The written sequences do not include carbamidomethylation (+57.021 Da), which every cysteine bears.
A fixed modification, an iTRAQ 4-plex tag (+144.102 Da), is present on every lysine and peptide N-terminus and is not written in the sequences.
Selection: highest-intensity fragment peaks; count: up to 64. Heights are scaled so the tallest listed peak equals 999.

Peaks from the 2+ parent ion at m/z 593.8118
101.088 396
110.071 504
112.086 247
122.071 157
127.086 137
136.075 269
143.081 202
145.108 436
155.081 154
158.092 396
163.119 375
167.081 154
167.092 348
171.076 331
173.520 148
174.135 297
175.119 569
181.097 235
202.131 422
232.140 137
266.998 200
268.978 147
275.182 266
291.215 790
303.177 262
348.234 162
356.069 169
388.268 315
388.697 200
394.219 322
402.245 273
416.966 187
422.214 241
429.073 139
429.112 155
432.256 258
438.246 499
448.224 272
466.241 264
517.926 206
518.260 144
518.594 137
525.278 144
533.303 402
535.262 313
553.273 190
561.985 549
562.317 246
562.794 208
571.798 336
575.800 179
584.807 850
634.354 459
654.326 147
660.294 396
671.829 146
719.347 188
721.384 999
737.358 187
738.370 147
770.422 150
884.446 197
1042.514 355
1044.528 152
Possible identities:
* GTYSTTVTGR (confidence 99%)
Modified residues: only the fixed ones | Chemical formula: C47[13C]3H83N14[15N]O18 | Precursor mass error: -1.8 ppm | Explained intensity: 44% | Backbone bonds with an ion: 8 of 9 | Order not shown by the fragments: V7-T8
Assignments: 112.09 (Imm-R-NH3), 136.08 (Imm-Y), 145.11 (whole tag), 158.09 (y1-NH3), 174.14 (a1), 175.12 (y1), 202.13 (b1), 232.14 (y2), 275.18 (a2), 303.18 (b2), 432.26 (y4), 438.25 (a3), 466.24 (b3), 525.28 (a4), 533.30 (y5), 535.26 (b4-H2O), 553.27 (b4), 584.81 (p-H2O^2), 634.35 (y6), 654.33 (b5), 721.38 (y7), 737.36 (b6-H2O), 884.45 (y8)

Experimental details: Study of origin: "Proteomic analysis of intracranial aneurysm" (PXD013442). Sample: Homo sapiens. Experimental condition: material: brain vessel tissue; groups in itraq mix: control and three intracranial aneurysm subgroups (pooled). Enzyme: trypsin. Instrument: LTQ Orbitrap (fragmentation by HCD).